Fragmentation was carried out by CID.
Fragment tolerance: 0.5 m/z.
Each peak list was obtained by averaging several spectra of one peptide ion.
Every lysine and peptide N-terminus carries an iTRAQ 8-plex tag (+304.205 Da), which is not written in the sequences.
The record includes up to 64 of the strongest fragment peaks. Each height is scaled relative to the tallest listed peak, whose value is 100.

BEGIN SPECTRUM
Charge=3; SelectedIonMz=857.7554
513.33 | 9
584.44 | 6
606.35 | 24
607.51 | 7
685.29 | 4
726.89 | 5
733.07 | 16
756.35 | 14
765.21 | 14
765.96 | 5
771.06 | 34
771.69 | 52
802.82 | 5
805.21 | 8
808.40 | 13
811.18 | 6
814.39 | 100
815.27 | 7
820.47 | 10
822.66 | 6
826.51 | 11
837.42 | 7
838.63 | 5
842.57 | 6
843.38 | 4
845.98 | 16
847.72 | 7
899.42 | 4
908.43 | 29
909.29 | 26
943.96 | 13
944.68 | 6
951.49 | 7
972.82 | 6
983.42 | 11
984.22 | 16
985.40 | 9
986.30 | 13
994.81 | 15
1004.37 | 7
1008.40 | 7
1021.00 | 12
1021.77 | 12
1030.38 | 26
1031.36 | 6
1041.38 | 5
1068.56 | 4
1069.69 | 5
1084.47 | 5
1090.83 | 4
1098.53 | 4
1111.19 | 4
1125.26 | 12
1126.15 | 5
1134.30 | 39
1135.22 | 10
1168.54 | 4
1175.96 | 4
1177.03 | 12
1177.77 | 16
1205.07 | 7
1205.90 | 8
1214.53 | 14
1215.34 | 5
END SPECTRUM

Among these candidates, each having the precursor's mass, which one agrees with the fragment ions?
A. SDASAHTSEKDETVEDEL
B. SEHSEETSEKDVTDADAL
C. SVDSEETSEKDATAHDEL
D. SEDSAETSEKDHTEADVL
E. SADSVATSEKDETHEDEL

C (SVDSEETSEKDATAHDEL). Matching b and y ions: 4 for A, 2 for B, 16 for C, 4 for D and 2 for E.

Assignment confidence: very strong
Explained peaks: y4 513.33, y6 685.29, y7 756.35, y12^2+ 811.18, y15^2+ 983.42, b3 606.35, b6 951.49, b11^2+ 908.43, b12^2+ 943.96, b13^2+ 994.81, b14^2+ 1030.38, b15^2+ 1098.53, b16^3+ 771.06, b17^3+ 814.39, b14-H2O^2+ 1021.00, b3 iso1 607.51